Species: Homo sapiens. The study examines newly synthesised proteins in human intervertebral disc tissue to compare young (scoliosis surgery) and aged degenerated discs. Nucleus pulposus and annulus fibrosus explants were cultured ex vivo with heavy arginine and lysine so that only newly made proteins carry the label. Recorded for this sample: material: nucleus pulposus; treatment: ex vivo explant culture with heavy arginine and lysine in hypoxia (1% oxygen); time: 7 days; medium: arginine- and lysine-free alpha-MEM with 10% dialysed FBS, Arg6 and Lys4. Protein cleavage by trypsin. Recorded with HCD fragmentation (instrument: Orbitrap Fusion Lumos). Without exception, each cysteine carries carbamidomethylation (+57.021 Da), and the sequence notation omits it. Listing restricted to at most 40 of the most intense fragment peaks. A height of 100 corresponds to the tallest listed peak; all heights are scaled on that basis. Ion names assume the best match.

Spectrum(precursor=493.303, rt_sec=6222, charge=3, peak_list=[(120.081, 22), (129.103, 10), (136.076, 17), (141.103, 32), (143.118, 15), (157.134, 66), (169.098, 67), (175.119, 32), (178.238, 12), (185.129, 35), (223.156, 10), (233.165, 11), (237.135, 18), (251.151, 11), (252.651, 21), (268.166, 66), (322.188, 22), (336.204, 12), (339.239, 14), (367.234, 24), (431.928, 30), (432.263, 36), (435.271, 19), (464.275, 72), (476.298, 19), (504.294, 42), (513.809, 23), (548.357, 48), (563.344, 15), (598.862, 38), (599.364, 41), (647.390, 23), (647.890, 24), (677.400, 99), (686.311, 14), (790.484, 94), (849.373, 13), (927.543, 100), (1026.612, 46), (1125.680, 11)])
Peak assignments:
| m/z | ion |
|---|---|
| 120.081 | immonium F |
| 141.103 | internal-AP-CO |
| 157.134 | a2 |
| 169.098 | internal-AP |
| 175.119 | y1 |
| 185.129 | b2 |
| 223.156 | internal-HI-CO |
| 237.135 | internal-VH |
| 251.151 | internal-HI |
| 268.166 | internal-PAV |
| 336.204 | internal-VVH |
| 367.234 | internal-PAVV |
| 431.928 | y11^3+ |
| 432.263 | y11^3+ M+1 |
| 435.271 | y3 |
| 464.275 | y7^2+ |
| 504.294 | internal-PAVVH |
| 513.809 | y8^2+ |
| 548.357 | y4 |
| 563.344 | y9^2+ |
| 598.862 | y10^2+ |
| 599.364 | y10^2+ M+1 |
| 647.390 | y11^2+ |
| 647.890 | y11^2+ M+1 |
| 677.400 | y5 |
| 790.484 | y6 |
| 927.543 | y7 |
| 1026.612 | y8 |
| 1125.680 | y9 |
Proposed peptide: IAPAVVHIELFLR (confidence 0.99)
Modified residues: none; Monoisotopic mass: 1476.8817 Da; Share of listed intensity explained: 87%; Backbone bonds with an ion: 10 of 12; Neutral mass: 1476.887 Da; Order not shown by the fragments: I1-A2, F11-L12